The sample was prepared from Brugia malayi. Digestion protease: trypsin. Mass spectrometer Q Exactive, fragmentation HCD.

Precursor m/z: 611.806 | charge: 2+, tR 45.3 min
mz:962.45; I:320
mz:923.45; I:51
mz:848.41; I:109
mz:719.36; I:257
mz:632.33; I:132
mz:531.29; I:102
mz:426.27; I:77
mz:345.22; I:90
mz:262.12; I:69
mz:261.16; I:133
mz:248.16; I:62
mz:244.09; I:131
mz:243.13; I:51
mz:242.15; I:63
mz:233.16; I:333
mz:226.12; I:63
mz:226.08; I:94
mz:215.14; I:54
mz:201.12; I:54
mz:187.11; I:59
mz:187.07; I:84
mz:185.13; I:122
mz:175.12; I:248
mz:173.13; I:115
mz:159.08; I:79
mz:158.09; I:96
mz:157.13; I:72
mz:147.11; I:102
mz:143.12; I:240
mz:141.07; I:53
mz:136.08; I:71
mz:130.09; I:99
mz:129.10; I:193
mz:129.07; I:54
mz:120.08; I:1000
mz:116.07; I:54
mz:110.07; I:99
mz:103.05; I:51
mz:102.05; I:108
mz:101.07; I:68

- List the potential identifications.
  LFNESTGEAVR
Posterior probability: 99%

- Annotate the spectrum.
  120.08 = F immonium | 233.16 = a2 | 962.45 = y9 | 719.36 = y7 | 175.12 = y1 | 261.16 = b2 | 632.33 = y6 | 244.09 = NE internal | 848.41 = y8 | 102.05 = E immonium | 531.29 = y5 | 158.09 = y1-NH3 | 226.08 = NE-H2O internal | 345.22 = y3 | 187.07 = GE internal | 159.08 = TG internal | 262.12 = FN internal | 141.07 = TG-H2O internal

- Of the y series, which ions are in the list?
  y1, y3, y5, y6, y7, y8 and y9.

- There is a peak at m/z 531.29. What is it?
  m/z 531.29, ion y5, the last 5 residues (GEAVR), charge 1+.

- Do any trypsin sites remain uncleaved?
  Missed cleavages: none.